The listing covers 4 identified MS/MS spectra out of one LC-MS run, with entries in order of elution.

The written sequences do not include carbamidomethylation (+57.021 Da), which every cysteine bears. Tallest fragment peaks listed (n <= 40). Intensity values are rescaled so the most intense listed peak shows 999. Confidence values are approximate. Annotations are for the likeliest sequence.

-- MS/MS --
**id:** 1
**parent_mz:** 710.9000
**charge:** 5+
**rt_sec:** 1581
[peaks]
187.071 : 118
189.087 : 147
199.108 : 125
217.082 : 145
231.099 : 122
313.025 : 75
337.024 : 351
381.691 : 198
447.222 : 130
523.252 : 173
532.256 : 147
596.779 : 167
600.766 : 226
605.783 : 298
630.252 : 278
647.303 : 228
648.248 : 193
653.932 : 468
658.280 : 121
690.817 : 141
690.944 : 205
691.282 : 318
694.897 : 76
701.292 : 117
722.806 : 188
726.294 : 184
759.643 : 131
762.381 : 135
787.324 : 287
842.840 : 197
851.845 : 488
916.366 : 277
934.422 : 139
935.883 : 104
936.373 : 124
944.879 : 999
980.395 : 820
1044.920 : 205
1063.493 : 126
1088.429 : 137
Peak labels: 762.381 -> y6, 381.691 -> y6++, 934.422 -> y8, 600.766 -> y10++, 658.280 -> y11++, 722.806 -> y12++, 787.324 -> y13++, 851.845 -> y14++, 916.366 -> y15++, 944.879 -> y16++, 630.252 -> y16+++, 980.395 -> y17++, 653.932 -> y17+++, 1044.920 -> y18++, 1088.429 -> y19++, 759.643 -> y20+++, 199.108 -> b2, 842.840 -> y14-H2O++, 935.883 -> y16-H2O++, 936.373 -> y16-NH3++, 187.071 -> int GE, 189.087 -> int ST, 217.082 -> int SE, 231.099 -> int TE
Ranked matches:
1. TPTPLM(+15.99)ANDSTETSEAGEEEEDHEGDSENKER, 0.90
Mods: oxidation on M6; Cleavages seen: 14 of 31

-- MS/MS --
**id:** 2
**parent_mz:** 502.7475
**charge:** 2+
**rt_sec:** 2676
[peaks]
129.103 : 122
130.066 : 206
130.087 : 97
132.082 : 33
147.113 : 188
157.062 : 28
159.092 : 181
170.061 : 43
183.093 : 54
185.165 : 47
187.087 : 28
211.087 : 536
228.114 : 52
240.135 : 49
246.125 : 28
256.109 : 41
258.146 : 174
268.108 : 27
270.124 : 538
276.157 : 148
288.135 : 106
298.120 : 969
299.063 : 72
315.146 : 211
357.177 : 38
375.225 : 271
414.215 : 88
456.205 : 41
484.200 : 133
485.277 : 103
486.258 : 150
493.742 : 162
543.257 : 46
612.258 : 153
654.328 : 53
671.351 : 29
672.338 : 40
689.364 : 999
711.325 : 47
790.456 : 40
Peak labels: 147.113 -> y1, 276.157 -> y2, 375.225 -> y3, 689.364 -> y5, 129.103 -> y1-H2O, 130.087 -> y1-NH3, 258.146 -> y2-H2O, 485.277 -> y4-H2O, 486.258 -> y4-NH3, 671.351 -> y5-H2O, 672.338 -> y5-NH3, 298.120 -> b2-H2O, 484.200 -> b3-H2O, 612.258 -> b4-H2O, 711.325 -> b5-H2O, 288.135 -> a2, 493.742 -> prec-H2O++, 315.146 -> int WQ, 357.177 -> int QVE, 414.215 -> int WQV, 543.257 -> int WQVE, 159.092 -> immonium W
Ranked matches:
1. (+42.01)-SWWQVEK, 0.99
Mods: acetylation on the N-terminus; Cleavages seen: 4 of 6

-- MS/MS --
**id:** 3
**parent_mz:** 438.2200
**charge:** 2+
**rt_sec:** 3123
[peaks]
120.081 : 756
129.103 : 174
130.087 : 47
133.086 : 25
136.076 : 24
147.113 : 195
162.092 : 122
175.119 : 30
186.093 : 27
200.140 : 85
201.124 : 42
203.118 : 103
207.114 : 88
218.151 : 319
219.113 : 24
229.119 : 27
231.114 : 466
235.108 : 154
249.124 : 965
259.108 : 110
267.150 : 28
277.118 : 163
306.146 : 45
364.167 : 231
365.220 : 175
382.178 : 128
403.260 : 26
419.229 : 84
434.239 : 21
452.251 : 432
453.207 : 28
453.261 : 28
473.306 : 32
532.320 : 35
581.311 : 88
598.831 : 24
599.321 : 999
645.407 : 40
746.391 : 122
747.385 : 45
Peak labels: 147.113 -> y1, 218.151 -> y2, 365.220 -> y3, 452.251 -> y4, 599.321 -> y5, 746.391 -> y6, 277.118 -> b2, 129.103 -> y1-H2O, 130.087 -> y1-NH3, 200.140 -> y2-H2O, 201.124 -> y2-NH3, 434.239 -> y4-H2O, 581.311 -> y5-H2O, 259.108 -> b2-H2O, 249.124 -> a2, 207.114 -> int FS-CO, 219.113 -> int FA, 235.108 -> int FS, 306.146 -> int SFA, 364.167 -> int FFS-H2O, 382.178 -> int FFS, 120.081 -> immonium F
Ranked matches:
1. (+42.01)-SFFSFAK, 0.99
Mods: acetylation on the N-terminus; Cleavages seen: 6 of 6

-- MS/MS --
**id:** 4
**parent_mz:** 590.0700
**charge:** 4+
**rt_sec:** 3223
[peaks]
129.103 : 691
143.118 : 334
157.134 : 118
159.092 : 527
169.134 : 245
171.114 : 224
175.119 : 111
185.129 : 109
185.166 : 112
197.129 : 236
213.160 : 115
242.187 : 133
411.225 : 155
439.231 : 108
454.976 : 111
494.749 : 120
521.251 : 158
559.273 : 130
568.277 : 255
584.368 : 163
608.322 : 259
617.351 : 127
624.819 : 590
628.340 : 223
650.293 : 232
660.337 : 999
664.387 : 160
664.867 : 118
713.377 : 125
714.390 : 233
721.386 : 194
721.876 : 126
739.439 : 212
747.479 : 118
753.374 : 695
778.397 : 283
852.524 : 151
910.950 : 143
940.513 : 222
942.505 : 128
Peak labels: 175.119 -> y1, 521.251 -> y4, 650.293 -> y5, 778.397 -> y6, 439.231 -> y7++, 568.277 -> y9++, 624.819 -> y10++, 660.337 -> y11++, 753.374 -> y12++, 910.950 -> y15++, 242.187 -> b2, 739.439 -> b7, 852.524 -> b8, 714.390 -> y6-CH4SO, 942.505 -> y8-CH4SO, 494.749 -> y8-H2O++, 559.273 -> y9-H2O++, 628.340 -> y11-CH4SO++, 157.134 -> int AL-CO, 169.134 -> int PV-CO, 185.129 -> int AL, 197.129 -> int PV, 411.225 -> int PVVD, 159.092 -> immonium W
Ranked matches:
1. IKPVVDSLWALEEVKEAM(+15.99)QR, 0.99
Mods: oxidation on M18; Cleavages seen: 12 of 19

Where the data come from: This one is from Homo sapiens. Proteolysis: trypsin. These are HCD spectra.